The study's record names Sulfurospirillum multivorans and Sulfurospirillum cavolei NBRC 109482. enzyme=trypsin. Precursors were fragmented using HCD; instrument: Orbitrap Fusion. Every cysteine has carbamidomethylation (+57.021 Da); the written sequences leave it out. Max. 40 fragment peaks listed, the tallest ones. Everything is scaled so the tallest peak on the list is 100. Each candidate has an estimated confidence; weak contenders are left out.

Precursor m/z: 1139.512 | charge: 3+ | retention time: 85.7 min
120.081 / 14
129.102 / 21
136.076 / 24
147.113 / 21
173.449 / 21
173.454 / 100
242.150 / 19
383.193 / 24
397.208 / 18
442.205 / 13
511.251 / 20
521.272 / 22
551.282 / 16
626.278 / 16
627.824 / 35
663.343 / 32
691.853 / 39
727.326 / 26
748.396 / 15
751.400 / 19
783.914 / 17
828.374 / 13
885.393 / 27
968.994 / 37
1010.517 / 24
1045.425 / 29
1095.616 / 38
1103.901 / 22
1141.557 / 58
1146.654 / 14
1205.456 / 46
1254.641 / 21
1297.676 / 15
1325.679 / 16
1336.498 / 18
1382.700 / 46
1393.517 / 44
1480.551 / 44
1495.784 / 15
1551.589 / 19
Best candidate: IGPDPASITSAMIAGIAANNASGMCCGTTDNSYK
Reliability: high, 99%
Modified residues: only the fixed ones; Chemical formula: C139H226N40O52S4; Calculated monoisotopic mass: 3415.5153 Da; Share of listed intensity explained: 61%; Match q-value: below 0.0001; Protein match: D-lactate dehydrogenase (cytochrome) (SMUL_0787, A0AA86DYV9)
Fragment assignments: y1-H2O+ = 129.102, imm Y = 136.076, y1+ = 147.113, internal IAG = 242.150, b4+ = 383.193, y3+ = 397.208, y4+ = 511.251, b6+ = 551.282, y5+ = 626.278, y6+ = 727.326, b8+ = 751.400, y7+ = 828.374, y8+ = 885.393, b11+ = 1010.517, y9+ = 1045.425, b12+ = 1141.557, y10+ = 1205.456, b13+ = 1254.641, a14+ = 1297.676, b14+ = 1325.679, y11+ = 1336.498, b15+ = 1382.700, y12+ = 1393.517, y13+ = 1480.551, b16+ = 1495.784, y14+ = 1551.589